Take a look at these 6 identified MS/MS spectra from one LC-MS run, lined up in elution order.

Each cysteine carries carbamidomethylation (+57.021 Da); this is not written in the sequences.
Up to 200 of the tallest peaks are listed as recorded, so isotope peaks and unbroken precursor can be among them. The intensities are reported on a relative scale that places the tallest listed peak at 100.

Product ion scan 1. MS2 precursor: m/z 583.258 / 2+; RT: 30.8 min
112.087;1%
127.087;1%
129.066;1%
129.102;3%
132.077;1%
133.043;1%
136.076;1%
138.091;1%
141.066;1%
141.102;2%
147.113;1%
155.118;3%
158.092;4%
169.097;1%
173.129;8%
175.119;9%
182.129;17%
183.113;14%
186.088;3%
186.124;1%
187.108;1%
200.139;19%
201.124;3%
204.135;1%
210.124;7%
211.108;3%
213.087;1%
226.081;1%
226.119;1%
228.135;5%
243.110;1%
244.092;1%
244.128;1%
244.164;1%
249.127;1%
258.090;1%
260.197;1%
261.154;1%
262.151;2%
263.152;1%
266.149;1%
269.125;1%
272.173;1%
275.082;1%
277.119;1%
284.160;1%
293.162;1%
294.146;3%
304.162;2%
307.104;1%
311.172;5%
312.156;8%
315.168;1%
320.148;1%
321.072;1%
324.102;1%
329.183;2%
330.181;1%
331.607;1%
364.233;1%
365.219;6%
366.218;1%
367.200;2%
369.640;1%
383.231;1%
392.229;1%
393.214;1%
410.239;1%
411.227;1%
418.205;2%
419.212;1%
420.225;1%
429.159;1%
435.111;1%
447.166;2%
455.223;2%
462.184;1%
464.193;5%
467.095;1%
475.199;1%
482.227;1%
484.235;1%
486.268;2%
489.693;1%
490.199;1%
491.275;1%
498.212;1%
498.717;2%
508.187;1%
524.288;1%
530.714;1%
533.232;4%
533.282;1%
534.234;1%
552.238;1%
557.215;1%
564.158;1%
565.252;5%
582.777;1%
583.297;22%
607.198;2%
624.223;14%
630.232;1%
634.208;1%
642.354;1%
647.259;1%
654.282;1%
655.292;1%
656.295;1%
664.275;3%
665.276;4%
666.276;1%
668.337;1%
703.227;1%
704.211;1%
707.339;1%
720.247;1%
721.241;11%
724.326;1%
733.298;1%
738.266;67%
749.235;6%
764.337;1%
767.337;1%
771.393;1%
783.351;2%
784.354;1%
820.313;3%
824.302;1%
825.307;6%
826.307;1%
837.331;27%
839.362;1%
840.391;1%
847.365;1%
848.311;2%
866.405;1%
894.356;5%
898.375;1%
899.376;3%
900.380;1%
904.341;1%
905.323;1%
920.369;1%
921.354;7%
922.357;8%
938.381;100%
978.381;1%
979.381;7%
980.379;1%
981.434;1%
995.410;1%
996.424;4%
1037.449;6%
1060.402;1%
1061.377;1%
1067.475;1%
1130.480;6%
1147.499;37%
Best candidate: QVTVNCCER
Match probability: 99%
Elemental formula: C44H76N16O17S2 | Theoretical neutral mass: 1164.5016 Da | Protein match: Uncharacterized protein (g.15284, A0A1B6EJI5)
Fragment matches: 175.119 y(1); 304.162 y(2); 464.193 y(3); 624.223 y(4); 738.266 y(5); 369.640 y(5)++; 837.331 y(6); 938.381 y(7); 1037.449 y(8); 228.135 b(2); 329.183 b(3); 158.092 y(1)-NH3; 447.166 y(3)-NH3; 607.198 y(4)-NH3; 721.241 y(5)-NH3; 820.313 y(6)-NH3; 920.369 y(7)-H2O; 921.354 y(7)-NH3; 210.124 b(2)-H2O; 211.108 b(2)-NH3; 311.172 b(3)-H2O; 312.156 b(3)-NH3; 410.239 b(4)-H2O; 411.227 b(4)-NH3; 524.288 b(5)-H2O; 200.139 a(2); 173.129 internal VT-CO; 183.113 internal VT-H2O; 201.124 internal VT; 275.082 internal NC; 315.168 internal TVN; 321.072 internal CC; 435.111 internal NCC; 475.199 internal TVNC; 564.158 internal NCCE; 112.087 imm(R-NH3); 133.043 imm(C(cam)); 922.357 y(7)-NH3 iso1
Another precursor seems to contribute: NAGPCMDQDR/2 at m/z 582.23, with 186.088 b(2); 243.110 b(3); 418.205 y(3); 533.232 y(4); 664.275 y(5); 824.302 y(6); 978.381 y(8)

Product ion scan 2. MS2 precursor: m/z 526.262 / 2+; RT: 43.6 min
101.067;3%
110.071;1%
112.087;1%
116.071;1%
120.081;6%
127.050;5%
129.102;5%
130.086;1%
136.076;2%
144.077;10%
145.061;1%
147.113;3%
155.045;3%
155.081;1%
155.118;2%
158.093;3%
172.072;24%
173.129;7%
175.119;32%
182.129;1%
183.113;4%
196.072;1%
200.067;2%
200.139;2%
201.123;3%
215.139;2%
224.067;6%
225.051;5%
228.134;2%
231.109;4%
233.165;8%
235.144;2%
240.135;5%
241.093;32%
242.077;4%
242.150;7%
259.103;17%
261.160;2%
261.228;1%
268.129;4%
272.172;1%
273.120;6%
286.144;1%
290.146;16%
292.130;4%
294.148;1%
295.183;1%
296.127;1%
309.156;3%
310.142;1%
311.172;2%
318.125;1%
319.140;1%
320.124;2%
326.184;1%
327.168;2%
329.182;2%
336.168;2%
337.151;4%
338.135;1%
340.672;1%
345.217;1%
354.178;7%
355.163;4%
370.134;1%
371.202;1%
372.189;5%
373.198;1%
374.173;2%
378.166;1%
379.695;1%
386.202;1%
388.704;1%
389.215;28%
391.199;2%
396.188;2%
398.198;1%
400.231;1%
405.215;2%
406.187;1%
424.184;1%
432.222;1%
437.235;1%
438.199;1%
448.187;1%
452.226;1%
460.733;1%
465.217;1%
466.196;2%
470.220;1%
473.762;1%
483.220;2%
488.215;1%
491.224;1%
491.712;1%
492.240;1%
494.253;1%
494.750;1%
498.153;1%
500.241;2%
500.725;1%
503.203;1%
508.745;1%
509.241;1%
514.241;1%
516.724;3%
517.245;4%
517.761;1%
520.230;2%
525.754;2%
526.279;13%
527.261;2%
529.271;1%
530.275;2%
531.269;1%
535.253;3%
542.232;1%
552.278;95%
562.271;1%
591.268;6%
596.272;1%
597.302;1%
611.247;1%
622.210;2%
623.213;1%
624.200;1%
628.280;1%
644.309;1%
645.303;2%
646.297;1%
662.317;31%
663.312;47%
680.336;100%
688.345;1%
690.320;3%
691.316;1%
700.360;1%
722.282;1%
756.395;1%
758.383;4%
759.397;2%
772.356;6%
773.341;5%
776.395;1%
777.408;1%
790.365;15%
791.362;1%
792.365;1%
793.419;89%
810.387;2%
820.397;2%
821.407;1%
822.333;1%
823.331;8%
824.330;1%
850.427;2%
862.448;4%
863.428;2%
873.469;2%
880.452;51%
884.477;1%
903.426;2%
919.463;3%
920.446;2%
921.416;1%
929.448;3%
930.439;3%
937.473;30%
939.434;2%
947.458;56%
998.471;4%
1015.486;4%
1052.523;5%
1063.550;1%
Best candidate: NGSLQYVDR
Match probability: 99%
Elemental formula: C44H70N14O16 | Theoretical neutral mass: 1050.5094 Da | Protein match: Cytochrome c oxidase subunit 4 (g.12191, A0A1B6GJI5)
Fragment matches: 175.119 y(1); 290.146 y(2); 389.215 y(3); 552.278 y(4); 680.336 y(5); 340.672 y(5)++; 793.419 y(6); 880.452 y(7); 937.473 y(8); 172.072 b(2); 259.103 b(3); 372.189 b(4); 663.312 b(6); 158.093 y(1)-NH3; 273.120 y(2)-NH3; 371.202 y(3)-H2O; 535.253 y(4)-NH3; 268.129 y(4)-NH3++; 776.395 y(6)-NH3; 388.704 y(6)-NH3++; 862.448 y(7)-H2O; 863.428 y(7)-NH3; 919.463 y(8)-H2O; 920.446 y(8)-NH3; 155.045 b(2)-NH3; 241.093 b(3)-H2O; 242.077 b(3)-NH3; 354.178 b(4)-H2O; 355.163 b(4)-NH3; 483.220 b(5)-NH3; 645.303 b(6)-H2O; 144.077 a(2); 231.109 a(3); 127.050 internal GS-H2O; 145.061 internal GS; 173.129 internal SL-CO; 183.113 internal SL-H2O; 201.123 internal SL; 242.150 internal LQ; 292.130 internal QY; 311.172 internal SLQ-H2O; 329.182 internal SLQ; 378.166 internal YVD; 386.202 internal GSLQ; 391.199 internal QYV; 405.215 internal LQY; 112.087 imm(R-NH3); 136.076 imm(Y)

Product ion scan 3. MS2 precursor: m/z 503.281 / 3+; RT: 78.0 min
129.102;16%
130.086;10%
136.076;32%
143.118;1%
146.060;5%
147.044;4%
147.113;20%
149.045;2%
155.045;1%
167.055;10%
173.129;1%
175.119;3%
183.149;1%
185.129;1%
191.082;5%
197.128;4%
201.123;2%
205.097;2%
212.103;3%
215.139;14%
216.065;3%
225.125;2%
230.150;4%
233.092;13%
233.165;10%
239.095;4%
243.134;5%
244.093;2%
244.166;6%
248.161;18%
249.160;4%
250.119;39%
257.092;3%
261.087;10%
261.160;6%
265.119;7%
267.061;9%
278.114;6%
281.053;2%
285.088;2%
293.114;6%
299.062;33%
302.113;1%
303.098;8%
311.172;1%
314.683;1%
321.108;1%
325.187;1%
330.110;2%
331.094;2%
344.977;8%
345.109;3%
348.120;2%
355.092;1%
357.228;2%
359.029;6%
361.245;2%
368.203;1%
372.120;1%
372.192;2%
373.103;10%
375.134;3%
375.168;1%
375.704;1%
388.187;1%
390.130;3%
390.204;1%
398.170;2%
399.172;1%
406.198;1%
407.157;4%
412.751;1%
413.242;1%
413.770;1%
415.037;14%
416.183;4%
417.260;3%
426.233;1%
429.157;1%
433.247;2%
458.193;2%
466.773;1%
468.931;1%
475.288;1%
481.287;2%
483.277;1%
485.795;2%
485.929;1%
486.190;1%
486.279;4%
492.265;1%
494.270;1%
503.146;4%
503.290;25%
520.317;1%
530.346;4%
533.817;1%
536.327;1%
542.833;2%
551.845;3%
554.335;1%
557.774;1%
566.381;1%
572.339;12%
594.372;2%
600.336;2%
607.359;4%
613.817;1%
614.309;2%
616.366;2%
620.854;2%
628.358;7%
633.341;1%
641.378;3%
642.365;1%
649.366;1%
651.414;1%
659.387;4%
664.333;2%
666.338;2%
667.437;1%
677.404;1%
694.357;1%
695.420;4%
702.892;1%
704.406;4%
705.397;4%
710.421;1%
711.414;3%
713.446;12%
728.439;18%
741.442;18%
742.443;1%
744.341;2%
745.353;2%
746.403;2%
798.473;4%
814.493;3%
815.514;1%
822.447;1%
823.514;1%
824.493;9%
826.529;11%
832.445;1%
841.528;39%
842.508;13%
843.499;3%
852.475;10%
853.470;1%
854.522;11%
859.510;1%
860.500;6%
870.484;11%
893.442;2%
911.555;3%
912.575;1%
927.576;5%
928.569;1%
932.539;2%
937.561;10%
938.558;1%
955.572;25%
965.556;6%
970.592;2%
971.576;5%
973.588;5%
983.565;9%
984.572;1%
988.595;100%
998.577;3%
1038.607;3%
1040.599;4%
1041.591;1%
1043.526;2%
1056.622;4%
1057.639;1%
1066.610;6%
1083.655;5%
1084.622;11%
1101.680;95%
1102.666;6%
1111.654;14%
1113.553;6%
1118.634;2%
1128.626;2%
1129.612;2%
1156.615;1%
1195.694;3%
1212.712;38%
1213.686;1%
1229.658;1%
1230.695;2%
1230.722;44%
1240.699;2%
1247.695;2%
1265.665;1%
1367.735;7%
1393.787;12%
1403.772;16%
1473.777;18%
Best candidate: NYELFLRPNLTK
Match probability: 99%
Elemental formula: C70H110N18O19 | Theoretical neutral mass: 1506.8195 Da
Fragment matches: 147.113 y(1); 248.161 y(2); 361.245 y(3); 475.288 y(4); 572.339 y(5); 728.439 y(6); 841.528 y(7); 988.595 y(8); 1101.680 y(9); 1230.722 y(10); 1393.787 y(11); 278.114 b(2); 407.157 b(3); 129.102 y(1)-H2O; 130.086 y(1)-NH3; 230.150 y(2)-H2O; 554.335 y(5)-H2O; 711.414 y(6)-NH3; 823.514 y(7)-H2O; 824.493 y(7)-NH3; 412.751 y(7)-NH3++; 970.592 y(8)-H2O; 971.576 y(8)-NH3; 485.795 y(8)-H2O++; 542.833 y(9)-NH3++; 1212.712 y(10)-H2O; 1213.686 y(10)-NH3; 261.087 b(2)-NH3; 390.130 b(3)-NH3; 250.119 a(2); 197.128 internal LT-H2O; 212.103 internal PN; 215.139 internal LT; 225.125 internal EL-H2O; 233.165 internal LF-CO; 243.134 internal EL; 261.160 internal LF; 265.119 internal YE-CO; 293.114 internal YE; 325.187 internal PNL; 368.203 internal RPN; 372.192 internal ELF-H2O; 388.187 internal YEL-H2O; 390.204 internal ELF; 406.198 internal YEL; 417.260 internal FLR; 426.233 internal PNLT; 481.287 internal LRPN; 503.290 internal ELFL; 530.346 internal LFLR; 136.076 imm(Y)

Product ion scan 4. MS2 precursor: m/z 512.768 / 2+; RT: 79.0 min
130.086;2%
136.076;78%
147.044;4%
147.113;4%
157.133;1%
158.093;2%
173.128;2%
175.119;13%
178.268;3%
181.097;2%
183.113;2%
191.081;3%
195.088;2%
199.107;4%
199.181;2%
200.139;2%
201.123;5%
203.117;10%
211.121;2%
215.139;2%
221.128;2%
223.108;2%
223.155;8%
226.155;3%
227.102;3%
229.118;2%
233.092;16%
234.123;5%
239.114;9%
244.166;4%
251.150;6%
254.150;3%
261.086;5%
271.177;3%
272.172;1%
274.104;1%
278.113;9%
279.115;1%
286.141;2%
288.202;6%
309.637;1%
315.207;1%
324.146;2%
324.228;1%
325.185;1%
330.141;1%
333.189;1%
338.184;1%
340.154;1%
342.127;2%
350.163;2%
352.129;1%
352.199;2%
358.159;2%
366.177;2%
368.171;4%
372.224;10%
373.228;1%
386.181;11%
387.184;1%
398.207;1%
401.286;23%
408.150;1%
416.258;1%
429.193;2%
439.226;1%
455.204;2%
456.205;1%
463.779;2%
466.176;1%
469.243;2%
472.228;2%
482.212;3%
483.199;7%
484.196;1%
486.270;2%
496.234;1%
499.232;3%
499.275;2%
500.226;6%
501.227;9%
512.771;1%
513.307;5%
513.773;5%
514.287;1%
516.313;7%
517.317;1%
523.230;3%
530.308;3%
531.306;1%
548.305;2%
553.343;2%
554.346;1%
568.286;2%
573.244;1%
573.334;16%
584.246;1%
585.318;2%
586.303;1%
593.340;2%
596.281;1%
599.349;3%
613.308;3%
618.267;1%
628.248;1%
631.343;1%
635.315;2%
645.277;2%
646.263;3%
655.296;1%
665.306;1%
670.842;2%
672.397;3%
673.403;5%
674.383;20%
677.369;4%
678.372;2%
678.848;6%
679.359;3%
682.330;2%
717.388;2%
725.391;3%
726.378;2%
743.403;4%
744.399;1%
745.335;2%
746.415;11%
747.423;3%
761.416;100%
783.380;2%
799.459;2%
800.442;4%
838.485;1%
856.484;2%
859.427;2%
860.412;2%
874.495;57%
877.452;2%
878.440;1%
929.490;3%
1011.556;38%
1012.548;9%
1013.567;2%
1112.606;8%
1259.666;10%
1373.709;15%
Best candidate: FMFLNPGAK
Match probability: 90%
Elemental formula: C49H73N11O11S | Theoretical neutral mass: 1023.5212 Da | Protein match: VWFA domain-containing protein (g.37677, A0A1B6F181)
Fragment matches: 147.113 y(1); 372.224 y(4); 486.270 y(5); 599.349 y(6); 746.415 y(7); 877.452 y(8); 439.226 y(8)++; 130.086 y(1)-NH3; 200.139 y(2)-H2O; 201.123 y(2)-NH3; 469.243 y(5)-NH3; 860.412 b(8)-H2O; 373.228 y(4) iso1; 747.423 y(7) iso1
Another precursor seems to contribute: YNFTHISTGDLLR/3 at m/z 512.93, with 175.119 y(1); 278.113 b(2); 288.202 y(2); 401.286 y(3); 516.313 y(4); 573.334 y(5); 674.383 y(6); 761.416 y(7); 874.495 y(8); 1011.556 y(9); 1112.606 y(10); 1259.666 y(11); 1373.709 y(12)

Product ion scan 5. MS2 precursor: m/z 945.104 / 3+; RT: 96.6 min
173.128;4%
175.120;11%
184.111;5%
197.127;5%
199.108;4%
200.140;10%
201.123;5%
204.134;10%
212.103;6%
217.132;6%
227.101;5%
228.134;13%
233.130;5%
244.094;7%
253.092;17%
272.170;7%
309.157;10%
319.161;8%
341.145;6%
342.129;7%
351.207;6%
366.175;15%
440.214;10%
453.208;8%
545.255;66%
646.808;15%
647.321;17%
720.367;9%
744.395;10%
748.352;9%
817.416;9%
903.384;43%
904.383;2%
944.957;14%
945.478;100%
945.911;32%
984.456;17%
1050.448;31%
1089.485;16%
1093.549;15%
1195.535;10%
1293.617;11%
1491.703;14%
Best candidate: DHLSTFSDFYASLGPPNPENVPEDGK
Match probability: 90%
Elemental formula: C126H181N31O44 | Theoretical neutral mass: 2832.2879 Da | Protein match: PurA ssDNA and RNA-binding protein (g.16437, A0A1B6EXZ3)
Fragment matches: 204.134 y(2); 319.161 y(3); 545.255 y(5); 984.456 y(9); 646.808 y(12)++; 253.092 b(2); 366.175 b(3); 453.208 b(4); 903.384 b(8); 1050.448 b(9); 173.128 internal LS-CO; 197.127 internal VP; 199.108 internal PE-CO; 201.123 internal LS; 212.103 internal PN; 227.101 internal PE; 244.094 internal EN; 309.157 internal PPN; 341.145 internal NPE; 342.129 internal PED; 440.214 internal PENV; 904.383 b(8) iso1

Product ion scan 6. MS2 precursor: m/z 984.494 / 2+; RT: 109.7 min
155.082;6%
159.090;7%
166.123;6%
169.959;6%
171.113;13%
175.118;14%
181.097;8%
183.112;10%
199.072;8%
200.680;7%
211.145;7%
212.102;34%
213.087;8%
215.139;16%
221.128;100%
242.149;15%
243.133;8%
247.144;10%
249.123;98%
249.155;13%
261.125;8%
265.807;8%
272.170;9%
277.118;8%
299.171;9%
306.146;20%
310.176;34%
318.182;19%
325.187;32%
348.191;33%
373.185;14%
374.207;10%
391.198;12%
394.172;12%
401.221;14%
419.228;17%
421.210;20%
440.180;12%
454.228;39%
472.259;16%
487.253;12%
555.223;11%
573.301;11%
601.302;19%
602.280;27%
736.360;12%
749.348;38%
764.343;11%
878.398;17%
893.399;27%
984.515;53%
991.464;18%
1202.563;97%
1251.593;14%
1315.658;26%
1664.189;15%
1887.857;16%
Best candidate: TFVAAYLPNLEFYEYK
Match probability: 99%
Elemental formula: C97H134N18O26 | Theoretical neutral mass: 1966.9717 Da
Fragment matches: 310.176 y(2); 602.280 y(4); 749.348 y(5); 878.398 y(6); 991.464 y(7); 1202.563 y(9); 1315.658 y(10); 249.123 b(2); 348.191 b(3); 419.228 b(4); 421.210 y(3)-H2O; 401.221 b(4)-H2O; 472.259 b(5)-H2O; 221.128 a(2); 171.113 internal VA; 211.145 internal LP; 212.102 internal PN; 215.139 internal LE-CO; 242.149 internal VAA; 243.133 internal LE; 247.144 internal FV; 277.118 internal EF; 306.146 internal AAY; 318.182 internal FVA; 325.187 internal LPN; 374.207 internal YLP; 440.180 internal EFY; 454.228 internal PNLE

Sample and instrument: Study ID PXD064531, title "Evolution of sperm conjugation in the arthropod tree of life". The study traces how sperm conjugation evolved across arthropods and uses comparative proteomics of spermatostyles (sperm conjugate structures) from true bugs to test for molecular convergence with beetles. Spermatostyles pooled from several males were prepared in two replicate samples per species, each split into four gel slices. The sample: organism: Cuerna striata; material: spermatostyles (pooled from several males); extract: SDS-PAGE gel slice, in-gel tryptic digest; fraction: gel slice 2. The digestion used trypsin. Acquired on Orbitrap Fusion Lumos.